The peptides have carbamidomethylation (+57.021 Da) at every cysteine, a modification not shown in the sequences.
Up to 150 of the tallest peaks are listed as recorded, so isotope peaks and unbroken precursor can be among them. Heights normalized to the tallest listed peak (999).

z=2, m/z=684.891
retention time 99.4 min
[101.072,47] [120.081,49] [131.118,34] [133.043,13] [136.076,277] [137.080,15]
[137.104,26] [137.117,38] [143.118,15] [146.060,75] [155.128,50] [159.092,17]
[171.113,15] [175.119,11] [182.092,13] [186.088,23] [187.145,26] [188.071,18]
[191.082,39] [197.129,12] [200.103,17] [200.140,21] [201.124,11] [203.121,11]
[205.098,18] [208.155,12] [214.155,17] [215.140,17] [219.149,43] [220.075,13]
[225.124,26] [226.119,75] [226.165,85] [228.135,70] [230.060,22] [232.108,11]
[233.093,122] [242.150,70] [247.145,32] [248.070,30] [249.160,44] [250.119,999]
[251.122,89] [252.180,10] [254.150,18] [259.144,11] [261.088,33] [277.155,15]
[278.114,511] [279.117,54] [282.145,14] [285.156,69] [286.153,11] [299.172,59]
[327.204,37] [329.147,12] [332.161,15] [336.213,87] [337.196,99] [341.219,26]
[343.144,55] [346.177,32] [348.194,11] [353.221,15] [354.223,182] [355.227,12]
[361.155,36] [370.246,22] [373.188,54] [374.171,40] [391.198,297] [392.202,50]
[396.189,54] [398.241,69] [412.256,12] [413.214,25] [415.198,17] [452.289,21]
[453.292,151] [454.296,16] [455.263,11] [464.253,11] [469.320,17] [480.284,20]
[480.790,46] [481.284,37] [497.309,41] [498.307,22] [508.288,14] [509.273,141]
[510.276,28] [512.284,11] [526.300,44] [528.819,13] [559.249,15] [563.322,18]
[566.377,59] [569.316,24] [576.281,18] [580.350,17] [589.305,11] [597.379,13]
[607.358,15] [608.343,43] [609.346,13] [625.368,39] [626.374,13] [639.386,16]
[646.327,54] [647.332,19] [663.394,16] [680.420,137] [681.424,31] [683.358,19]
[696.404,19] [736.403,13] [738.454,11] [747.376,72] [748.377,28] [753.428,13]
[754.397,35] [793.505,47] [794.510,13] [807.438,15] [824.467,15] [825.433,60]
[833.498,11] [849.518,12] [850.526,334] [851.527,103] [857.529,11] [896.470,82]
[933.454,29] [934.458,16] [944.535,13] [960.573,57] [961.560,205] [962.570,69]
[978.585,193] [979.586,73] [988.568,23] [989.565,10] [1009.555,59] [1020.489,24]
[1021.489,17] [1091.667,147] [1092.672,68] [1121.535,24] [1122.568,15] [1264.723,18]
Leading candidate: NYIQGINLVQAK(+8) (99%)
Mods: a heavy SILAC label on K12
Calculated monoisotopic mass: 1367.7652 Da
Matched intensity: 68%
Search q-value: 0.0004
Taxon: Homo sapiens
Neutral mass: 1367.767 Da
Stretches of unproven order: N1-Y2
Fragment annotation: 155.128 is y1, 226.165 is y2, 354.223 is y3, 453.292 is y4, 566.377 is y5, 680.420 is y6, 793.505 is y7, 850.526 is y8, 978.585 is y9, 1091.667 is y10, 278.114 is b2, 391.198 is b3, 576.281 is b5, 137.117 is y1-H2O, 208.155 is y2-H2O, 336.213 is y3-H2O, 337.196 is y3-NH3, 663.394 is y6-NH3, 833.498 is y8-NH3, 961.560 is y9-NH3, 481.284 is y9-NH3(2+), 261.088 is b2-NH3, 373.188 is b3-H2O, 374.171 is b3-NH3, 559.249 is b5-NH3, 250.119 is a2, 143.118 is internal GI-CO, 171.113 is internal GI, 186.088 is internal QG, 200.103 is internal QA, 200.140 is internal IN-CO, 214.155 is internal IQ-CO, 228.135 is internal IN, 242.150 is internal IQ, 249.160 is internal YI-CO, 277.155 is internal YI, 285.156 is internal GIN, 299.172 is internal IQG, 327.204 is internal NLV, 341.219 is internal INL, 398.241 is internal GINL, 412.256 is internal IQGI, 413.214 is internal QGIN, 455.263 is internal NLVQ, 101.072 is Q immonium, 136.076 is Y immonium, 137.080 is Y immonium iso1, 251.122 is a2 iso1, 279.117 is b2 iso1, 355.227 is y3 iso1, 392.202 is b3 iso1, 454.296 is y4 iso1, 681.424 is y6 iso1, 794.510 is y7 iso1, 851.527 is y8 iso1, 962.570 is y9-NH3 iso1, 979.586 is y9 iso1, 1092.672 is y10 iso1

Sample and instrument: The sample originates from Homo sapiens. Proteolytic enzyme: trypsin. Recorded with HCD fragmentation (instrument: Q Exactive).